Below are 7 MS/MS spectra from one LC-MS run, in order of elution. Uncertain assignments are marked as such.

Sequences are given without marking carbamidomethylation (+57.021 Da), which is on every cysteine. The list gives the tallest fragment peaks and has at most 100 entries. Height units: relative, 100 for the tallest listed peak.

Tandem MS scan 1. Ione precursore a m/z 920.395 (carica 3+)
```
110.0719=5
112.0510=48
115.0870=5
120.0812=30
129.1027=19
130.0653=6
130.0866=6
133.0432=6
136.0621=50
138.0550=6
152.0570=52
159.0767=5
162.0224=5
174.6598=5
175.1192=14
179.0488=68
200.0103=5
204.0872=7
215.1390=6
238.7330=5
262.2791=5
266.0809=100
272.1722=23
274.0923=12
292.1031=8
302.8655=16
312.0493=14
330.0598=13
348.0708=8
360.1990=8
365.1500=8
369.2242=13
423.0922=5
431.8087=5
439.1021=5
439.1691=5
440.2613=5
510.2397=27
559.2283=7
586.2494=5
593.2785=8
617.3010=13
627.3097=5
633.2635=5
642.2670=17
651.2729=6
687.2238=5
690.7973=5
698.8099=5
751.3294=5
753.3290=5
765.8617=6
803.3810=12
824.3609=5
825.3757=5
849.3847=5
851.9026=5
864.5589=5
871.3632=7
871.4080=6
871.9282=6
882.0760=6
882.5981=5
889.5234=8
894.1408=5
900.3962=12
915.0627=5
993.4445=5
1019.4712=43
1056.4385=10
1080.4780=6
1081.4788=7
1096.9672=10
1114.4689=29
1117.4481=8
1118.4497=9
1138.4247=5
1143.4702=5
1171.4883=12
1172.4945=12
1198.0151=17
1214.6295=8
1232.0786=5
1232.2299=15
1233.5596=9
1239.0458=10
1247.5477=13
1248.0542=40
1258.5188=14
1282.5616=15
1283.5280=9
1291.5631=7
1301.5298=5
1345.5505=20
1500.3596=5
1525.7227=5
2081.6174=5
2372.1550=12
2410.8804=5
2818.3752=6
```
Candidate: S[Phospho]RTLSQSSESGTLSSGPPGHTMEVSC [tentative]; SRTLS[Phospho]QSSESGTLSSGPPGHTMEVSC [doubtful]; SRT[Phospho]LSQSSESGTLSSGPPGHTMEVSC [doubtful]
Protein: Protein NDRG2 (NDRG2, Q9UN36)
Peak identities (top candidate): 266.0809 y2, 179.0488 y1, 1114.4689 y10, 1345.5505 y13, 642.2670 b12-H2O++, 1198.0151 b23++, 1282.5616 b25-NH3++, 1258.5188 y12, 1247.5477 b24++, 1172.4945 y11 isotope, 1171.4883 y11, 1239.0458 b24-NH3++, 1056.4385 b9, 1283.5280 b12-H2O, 365.1500 y3, 651.2729 b12++, 133.0432 immonium C(cam), 698.8099 b13-H2O++, 751.3294 b14++, 1301.5298 b12, 110.0719 immonium H, 440.2613 b4-H3PO4, 753.3290 b6, 1143.4702 b10, 586.2494 y11++

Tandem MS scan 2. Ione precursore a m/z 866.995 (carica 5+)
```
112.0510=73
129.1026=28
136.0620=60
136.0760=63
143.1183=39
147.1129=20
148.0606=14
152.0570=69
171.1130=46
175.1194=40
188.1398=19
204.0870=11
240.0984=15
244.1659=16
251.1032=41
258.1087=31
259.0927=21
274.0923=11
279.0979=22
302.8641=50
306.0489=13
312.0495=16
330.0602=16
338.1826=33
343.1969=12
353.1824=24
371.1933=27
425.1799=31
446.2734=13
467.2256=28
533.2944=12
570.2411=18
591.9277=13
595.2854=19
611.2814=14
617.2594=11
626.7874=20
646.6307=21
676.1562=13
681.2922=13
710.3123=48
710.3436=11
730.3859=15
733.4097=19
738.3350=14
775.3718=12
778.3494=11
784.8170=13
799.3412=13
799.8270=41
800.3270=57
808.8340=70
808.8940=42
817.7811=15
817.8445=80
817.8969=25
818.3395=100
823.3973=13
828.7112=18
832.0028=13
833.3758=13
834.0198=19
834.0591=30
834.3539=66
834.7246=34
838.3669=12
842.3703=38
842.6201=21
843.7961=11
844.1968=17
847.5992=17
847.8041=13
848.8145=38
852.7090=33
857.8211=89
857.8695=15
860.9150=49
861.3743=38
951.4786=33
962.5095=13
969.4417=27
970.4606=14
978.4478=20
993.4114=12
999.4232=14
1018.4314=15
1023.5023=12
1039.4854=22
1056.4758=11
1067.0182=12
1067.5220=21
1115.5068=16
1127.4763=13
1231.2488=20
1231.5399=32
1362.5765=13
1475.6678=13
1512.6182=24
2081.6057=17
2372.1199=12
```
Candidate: KDVPLGPEDPKEEDGSFDY[Phospho]SDEDNKPLQGSQTSLDGTIK [fairly confident]
Modified residues: phosphorylation on Y19 | Protein: Neurofascin (NFASC, O94856)
Peak identities: 136.0760 immonium Y, 951.4786 b9, 129.1026 y1-H2O, 969.4417 b18-H2O++, 1067.5220 y20++ isotope, 978.4478 b18++, 147.1129 y1, 733.4097 y7, 962.5095 y9, 533.2944 y5, 1023.5023 y19++, 775.3718 b14++, 1067.0182 y20++, 343.1969 b3

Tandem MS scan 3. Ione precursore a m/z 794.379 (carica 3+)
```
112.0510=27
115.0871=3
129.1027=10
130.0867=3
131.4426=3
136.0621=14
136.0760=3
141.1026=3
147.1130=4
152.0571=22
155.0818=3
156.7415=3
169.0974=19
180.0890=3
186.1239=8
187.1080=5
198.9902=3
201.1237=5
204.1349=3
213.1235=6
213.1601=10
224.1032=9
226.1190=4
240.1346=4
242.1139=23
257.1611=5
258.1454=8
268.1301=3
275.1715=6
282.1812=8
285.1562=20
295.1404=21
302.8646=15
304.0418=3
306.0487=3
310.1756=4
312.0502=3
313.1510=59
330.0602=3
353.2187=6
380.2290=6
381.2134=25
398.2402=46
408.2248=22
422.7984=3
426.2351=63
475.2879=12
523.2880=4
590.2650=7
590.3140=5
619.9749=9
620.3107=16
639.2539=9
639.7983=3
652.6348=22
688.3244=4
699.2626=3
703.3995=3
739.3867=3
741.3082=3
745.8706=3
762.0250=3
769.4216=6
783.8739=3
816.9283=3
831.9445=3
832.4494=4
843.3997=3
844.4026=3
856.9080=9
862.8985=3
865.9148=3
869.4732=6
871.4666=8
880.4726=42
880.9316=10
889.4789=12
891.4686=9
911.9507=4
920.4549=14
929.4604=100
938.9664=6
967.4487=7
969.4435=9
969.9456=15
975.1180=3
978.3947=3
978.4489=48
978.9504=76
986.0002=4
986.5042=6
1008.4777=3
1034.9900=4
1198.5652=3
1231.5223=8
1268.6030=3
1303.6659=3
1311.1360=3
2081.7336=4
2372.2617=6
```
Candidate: SGPALPPEGTLARS[Phospho]PS[Phospho]IDSIQK [fairly confident]; SGPALPPEGT[Phospho]LARSPS[Phospho]IDSIQK [doubtful]
Modified residues: phosphorylation on S14 and phosphorylation on S16 | Protein: Catenin delta-2 (CTNND2, Q9UQB3)
Peak identities (top candidate): 929.4604 y17-H3PO4++, 978.9504 y17++ isotope, 426.2351 b5, 313.1510 b4, 978.4489 y17++, 398.2402 a5, 242.1139 b3, 408.2248 b5-H2O, 295.1404 b4-H2O, 285.1562 a4, 169.0974 int(PA), 969.9456 y17-H2O++ isotope, 475.2879 y4, 880.9316 y16-H3PO4++, 129.1027 y1-H2O, 224.1032 b3-H2O, 969.4435 y17-H2O++, 282.1812 int(PAL), 258.1454 y2-NH3, 967.4487 y8, 869.4732 y8-H3PO4, 275.1715 y2, 986.5042 y18-H3PO4++ isotope, 201.1237 int(SI), 590.3140 y5, 257.1611 y2-H2O, 147.1130 y1, 226.1190 int(GPA), 986.0002 y18-H3PO4++, 1034.9900 y18++, 523.2880 b6, 141.1026 int(PA-CO), 155.0818 int(GP), 130.0867 y1-NH3, 703.3995 y6

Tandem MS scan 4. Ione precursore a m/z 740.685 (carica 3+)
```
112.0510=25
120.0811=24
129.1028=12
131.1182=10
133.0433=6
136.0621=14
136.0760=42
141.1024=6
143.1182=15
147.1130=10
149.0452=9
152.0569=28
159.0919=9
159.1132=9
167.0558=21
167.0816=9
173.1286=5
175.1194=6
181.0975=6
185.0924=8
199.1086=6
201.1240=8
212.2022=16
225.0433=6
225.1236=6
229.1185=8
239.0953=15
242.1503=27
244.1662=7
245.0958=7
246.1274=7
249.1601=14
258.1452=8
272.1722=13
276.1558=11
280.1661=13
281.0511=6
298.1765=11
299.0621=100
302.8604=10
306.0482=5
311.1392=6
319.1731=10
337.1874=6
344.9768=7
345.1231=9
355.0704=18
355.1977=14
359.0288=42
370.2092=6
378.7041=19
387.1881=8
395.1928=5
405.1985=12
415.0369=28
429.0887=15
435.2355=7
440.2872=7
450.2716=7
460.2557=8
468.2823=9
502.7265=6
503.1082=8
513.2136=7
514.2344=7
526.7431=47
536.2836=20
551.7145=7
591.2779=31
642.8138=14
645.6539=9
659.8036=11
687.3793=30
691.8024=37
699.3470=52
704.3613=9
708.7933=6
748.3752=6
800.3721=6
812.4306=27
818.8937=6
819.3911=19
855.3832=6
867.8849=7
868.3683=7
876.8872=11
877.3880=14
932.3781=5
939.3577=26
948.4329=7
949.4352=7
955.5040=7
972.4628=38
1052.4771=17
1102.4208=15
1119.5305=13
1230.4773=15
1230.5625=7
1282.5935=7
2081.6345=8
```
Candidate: GIPSLPCSPASTPTS[Phospho]PSALGSR [fairly confident]
Modified residues: phosphorylation on S15 | Protein: E3 ubiquitin-protein ligase NEURL1 (NEURL1, O76050)
Peak identities: 526.7431 y10++, 687.3793 y7, 378.7041 y8-H3PO4++, 1052.4771 y10, 143.1182 a2, 355.1977 b4, 877.3880 y17++ isotope, 876.8872 y17++, 319.1731 y3, 468.2823 b5, 868.3683 y17-NH3++, 450.2716 b5-H2O, 867.8849 y17-H2O++, 440.2872 a5, 337.1874 b4-H2O, 175.1194 y1, 133.0433 immonium C(cam)

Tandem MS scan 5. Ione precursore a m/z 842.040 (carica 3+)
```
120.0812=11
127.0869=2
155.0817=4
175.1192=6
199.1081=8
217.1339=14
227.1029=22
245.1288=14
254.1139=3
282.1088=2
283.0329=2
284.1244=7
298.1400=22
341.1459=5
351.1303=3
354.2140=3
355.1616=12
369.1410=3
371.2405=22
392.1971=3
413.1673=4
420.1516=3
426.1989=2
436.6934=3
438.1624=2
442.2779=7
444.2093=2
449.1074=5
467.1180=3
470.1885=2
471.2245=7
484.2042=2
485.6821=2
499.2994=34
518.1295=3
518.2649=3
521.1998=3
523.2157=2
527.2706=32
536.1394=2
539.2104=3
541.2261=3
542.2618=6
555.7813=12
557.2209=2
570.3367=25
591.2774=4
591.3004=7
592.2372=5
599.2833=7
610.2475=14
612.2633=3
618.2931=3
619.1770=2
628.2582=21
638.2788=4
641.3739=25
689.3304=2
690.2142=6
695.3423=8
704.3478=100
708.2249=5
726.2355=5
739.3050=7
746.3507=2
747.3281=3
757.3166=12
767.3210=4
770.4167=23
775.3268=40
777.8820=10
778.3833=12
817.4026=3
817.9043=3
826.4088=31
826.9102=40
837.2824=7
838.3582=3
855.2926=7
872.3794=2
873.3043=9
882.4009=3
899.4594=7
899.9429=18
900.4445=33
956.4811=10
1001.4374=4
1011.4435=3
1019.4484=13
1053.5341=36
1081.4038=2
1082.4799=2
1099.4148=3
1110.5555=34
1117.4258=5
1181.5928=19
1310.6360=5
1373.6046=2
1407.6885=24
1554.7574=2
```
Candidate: DS[Phospho]PSSTAFPFPEAGPGEEAAGAPVR [confident]
Modified residues: phosphorylation on S2 | Protein: Formin-2 (FMN2, Q9NZ56)
Peak identities: 704.3478 y15++, 826.9102 y17++ isotope, 775.3268 b8-H3PO4, 1053.5341 y11, 1110.5555 y12, 499.2994 y5, 900.4445 y18++ isotope, 527.2706 y11++, 826.4088 y17++, 641.3739 y7, 570.3367 y6, 1407.6885 y15, 770.4167 y8, 371.2405 y3, 298.1400 int(PEA), 227.1029 int(PE), 628.2582 b7-H3PO4, 1181.5928 y13, 899.9429 y18++, 217.1339 int(FP-CO), 245.1288 int(FP), 1019.4484 b10-H3PO4, 555.7813 y12++, 778.3833 y16++ isotope, 355.1616 int(PEAG), 120.0812 immonium F, 777.8820 y16++, 956.4811 y10, 873.3043 b8, 695.3423 y15-H2O++, 199.1081 int(PE-CO), 284.1244 int(PGE), 599.2833 int(PFPEAG), 471.2245 int(PFPE), 442.2779 y4, 899.4594 y9, 591.3004 y13++, 855.2926 b8-H2O, 175.1192 y1, 542.2618 int(PFPEA), 341.1459 int(GPGE), 726.2355 b7, 1117.4258 b10, 1310.6360 y14, 708.2249 b7-H2O, 449.1074 b4-H2O, 413.1673 int(PGEE), 591.2774 int(PSSTAF), 155.0817 int(GP), 369.1410 b4-H3PO4, 817.9043 y17-H2O++ isotope, 392.1971 int(FPF), 467.1180 b4, 817.4026 y17-H2O++, 1099.4148 b10-H2O, 354.2140 y3-NH3, 518.2649 y11-H2O++, 283.0329 b2, 1554.7574 y16, 872.3794 b9-H3PO4, 557.2209 b6-H3PO4, 282.1088 b3-H3PO4, 127.0869 int(GP-CO), 536.1394 b5-H2O, 1373.6046 b14-H3PO4, 444.2093 int(PSSTA), 484.2042 int(PGEEA)

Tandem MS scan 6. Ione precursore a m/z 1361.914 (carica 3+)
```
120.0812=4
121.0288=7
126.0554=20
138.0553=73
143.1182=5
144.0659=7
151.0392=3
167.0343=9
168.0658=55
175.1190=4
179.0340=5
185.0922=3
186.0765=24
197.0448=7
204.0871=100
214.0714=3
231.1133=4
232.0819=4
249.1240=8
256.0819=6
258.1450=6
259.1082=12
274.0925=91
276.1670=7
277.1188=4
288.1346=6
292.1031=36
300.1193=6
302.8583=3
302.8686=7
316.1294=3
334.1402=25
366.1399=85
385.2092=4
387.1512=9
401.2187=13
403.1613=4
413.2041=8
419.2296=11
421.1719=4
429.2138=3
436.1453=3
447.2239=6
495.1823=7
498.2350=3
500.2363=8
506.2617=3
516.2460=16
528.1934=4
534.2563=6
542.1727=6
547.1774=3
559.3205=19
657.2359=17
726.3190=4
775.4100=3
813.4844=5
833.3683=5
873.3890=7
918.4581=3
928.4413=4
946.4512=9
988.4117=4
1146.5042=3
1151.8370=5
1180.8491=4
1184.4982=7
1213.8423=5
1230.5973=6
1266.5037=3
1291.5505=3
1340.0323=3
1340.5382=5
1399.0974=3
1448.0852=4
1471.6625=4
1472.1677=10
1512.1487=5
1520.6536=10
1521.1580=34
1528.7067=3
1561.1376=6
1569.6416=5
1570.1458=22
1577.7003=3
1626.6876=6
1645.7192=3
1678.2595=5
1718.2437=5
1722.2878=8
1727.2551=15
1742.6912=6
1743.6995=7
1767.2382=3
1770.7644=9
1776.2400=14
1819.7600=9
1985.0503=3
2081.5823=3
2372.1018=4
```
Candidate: EFGISPSDIPFSQGSGSRPDLS[Phospho]PSYEYDDFS[Phospho]PSVTR [tentative]; EFGISPSDIPFSQGS[Phospho]GSRPDLSPSYEYDDFS[Phospho]PSVTR [doubtful]; EFGISPSDIPFSQGSGS[Phospho]RPDLSPSYEYDDFS[Phospho]PSVTR [doubtful]
Protein: Isoform 4 of Kinesin-like protein KIF2A (KIF2A, O00139-4)
Peak identities (top candidate): 1521.1580 y27-H3PO4++ isotope, 334.1402 b3, 559.3205 y5, 516.2460 b5-H2O, 259.1082 b2-H2O, 419.2296 a4, 1520.6536 y27-H3PO4++, 946.4512 b9, 249.1240 a2, 1743.6995 y14 isotope, 276.1670 y2, 873.3890 y7, 534.2563 b5, 1742.6912 y14, 1561.1376 y27-NH3++, 447.2239 b4, 1340.5382 y23++ isotope, 1569.6416 y27++, 833.3683 b8, 175.1190 y1, 277.1188 b2, 988.4117 y8, 928.4413 b9-H2O, 120.0812 immonium F, 726.3190 y6, 775.4100 y7-H3PO4, 1266.5037 y10, 918.4581 a9, 316.1294 b3-H2O, 429.2138 b4-H2O, 1767.2382 y31-NH3++, 506.2617 a5, 1340.0323 y23++

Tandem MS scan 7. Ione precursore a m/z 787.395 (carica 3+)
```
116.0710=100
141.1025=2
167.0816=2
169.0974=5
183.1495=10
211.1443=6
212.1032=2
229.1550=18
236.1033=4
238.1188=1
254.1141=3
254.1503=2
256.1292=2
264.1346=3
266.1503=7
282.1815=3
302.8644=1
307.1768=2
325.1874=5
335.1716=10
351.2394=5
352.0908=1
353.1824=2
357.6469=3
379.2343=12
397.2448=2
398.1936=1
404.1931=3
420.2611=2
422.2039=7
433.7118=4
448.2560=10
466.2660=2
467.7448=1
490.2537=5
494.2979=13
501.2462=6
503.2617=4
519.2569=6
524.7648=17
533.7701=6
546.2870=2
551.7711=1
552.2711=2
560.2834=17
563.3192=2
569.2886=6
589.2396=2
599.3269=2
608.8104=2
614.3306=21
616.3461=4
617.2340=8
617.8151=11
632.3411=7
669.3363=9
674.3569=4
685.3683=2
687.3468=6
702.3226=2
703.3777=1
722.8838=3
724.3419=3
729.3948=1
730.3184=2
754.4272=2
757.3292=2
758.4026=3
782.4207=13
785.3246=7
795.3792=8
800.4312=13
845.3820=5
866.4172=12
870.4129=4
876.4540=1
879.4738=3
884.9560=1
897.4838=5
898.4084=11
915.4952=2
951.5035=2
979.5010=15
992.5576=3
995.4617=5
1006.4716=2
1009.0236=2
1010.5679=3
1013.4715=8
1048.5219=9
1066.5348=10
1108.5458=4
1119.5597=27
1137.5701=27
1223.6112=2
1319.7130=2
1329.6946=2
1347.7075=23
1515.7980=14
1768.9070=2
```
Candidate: NPLFDHAALSAPLPAPSS[Phospho]PPALP [fairly confident]; NPLFDHAALSAPLPAPS[Phospho]SPPALP [doubtful]
Modified residues: phosphorylation on S18 | Protein: Neural proliferation differentiation and control protein 1 (NPDC1, Q9NQX5)
Peak identities (top candidate): 116.0710 y1, 1137.5701 b11, 1119.5597 b11-H2O, 1347.7075 b13, 229.1550 y2, 560.2834 b11-H2O++, 524.7648 b10-H2O++, 979.5010 b9, 1515.7980 b15, 494.2979 y5, 379.2343 y4-H2O, 866.4172 b8, 898.4084 y9-H2O, 617.8151 b12++, 1066.5348 b10, 1048.5219 b10-H2O, 1013.4715 y10, 795.3792 b7, 617.2340 int(PAPSS[Phospho]P), 266.1503 int(PAP), 211.1443 y2-H2O, 533.7701 b10++, 569.2886 b11++, 490.2537 b9++, 995.4617 y10-H2O, 169.0974 int(AP), 845.3820 y8, 325.1874 b3, 1108.5458 y11-H2O, 433.7118 b8++, 674.3569 b13++, 724.3419 b6, 722.8838 b14++, 282.1815 y3-H2O, 758.4026 b15++, 563.3192 y6-H3PO4, 608.8104 b12-H2O++, 1768.9070 b18-H3PO4, 915.4952 y10-H3PO4, 212.1032 b2, 730.3184 y7-H2O, 397.2448 y4, 307.1768 b3-H2O, 1319.7130 a13, 353.1824 int(PAPS), 141.1025 int(AP-CO), 951.5035 a9, 1329.6946 b13-H2O, 256.1292 int(SAP), 1223.6112 y12, 352.0908 int(PSS[Phospho]), 238.1188 int(SAP-H2O), 398.1936 b7++, 884.9560 b18-H3PO4++

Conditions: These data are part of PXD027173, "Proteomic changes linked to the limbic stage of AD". Sample from Homo sapiens. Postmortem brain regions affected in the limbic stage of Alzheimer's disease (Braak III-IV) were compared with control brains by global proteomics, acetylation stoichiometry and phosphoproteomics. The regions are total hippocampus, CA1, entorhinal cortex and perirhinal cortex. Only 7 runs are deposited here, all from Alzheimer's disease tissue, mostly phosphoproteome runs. Experimental condition: material: brain tissue, entorhinal cortex; clinical group: Alzheimer's disease (Braak stage III-IV); extract: Fe(III)-IMAC phosphopeptide enrichment. Protease for the digest: trypsin. These are HCD spectra acquired on Q Exactive HF.